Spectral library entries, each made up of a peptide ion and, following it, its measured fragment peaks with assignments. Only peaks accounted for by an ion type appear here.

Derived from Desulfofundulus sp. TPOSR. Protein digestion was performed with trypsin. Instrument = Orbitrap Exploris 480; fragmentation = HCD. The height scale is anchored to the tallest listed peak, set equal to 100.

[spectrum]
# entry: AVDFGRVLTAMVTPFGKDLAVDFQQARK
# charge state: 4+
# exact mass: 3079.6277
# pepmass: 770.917
860.470 100% <y15 2+>
910.989 44% <y16 2+>
1161.598 39% <b11>
1030.580 34% <b10>
143.119 29% <a2>
574.314 25% <y15 3+ 13C>
812.445 20% <y22 3+>
129.103 20% <y1-H2O>
892.463 20% <y7>
738.401 19% <y13 2+>
607.995 17% <y16 3+ 13C>
104.054 17% <imm M>
777.434 16% <y6>
506.784 15% <b10-H2O 2+>
171.113 15% <b2>
573.982 15% <y15 3+>
811.932 14% <y14 2+>
607.661 14% <y16 3+>
120.081 14% <imm F>
515.788 14% <b10 2+>
1290.696 13% <y11>
1260.687 13% <b12>
630.369 13% <y5>
581.308 12% <b11 2+>
991.529 12% <y8>
1062.586 11% <y9>
681.369 11% <b13 2+>
389.221 11% <y6 2+>
960.521 11% <y17 2+>
1361.723 9% <b13>
729.403 9% <y13-H2O 2+>
932.502 9% <y25 3+>
1061.541 8% <y19 2+>
471.264 8% <b9-H2O 2+>
Probability: 0.99

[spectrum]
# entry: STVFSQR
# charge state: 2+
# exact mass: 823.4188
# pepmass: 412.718
537.280 100% <y4>
636.348 62% <y5>
390.210 28% <y3>
175.121 28% <y1>
189.088 21% <b2>
161.093 21% <a2>
270.145 15% <b3-H2O>
171.077 12% <b2-H2O>
120.081 8% <imm F>
158.093 6% <y1-NH3>
520.253 4% <y4-NH3>
112.087 4% <imm R-NH3>
373.181 3% <y3-NH3>
Probability: 0.95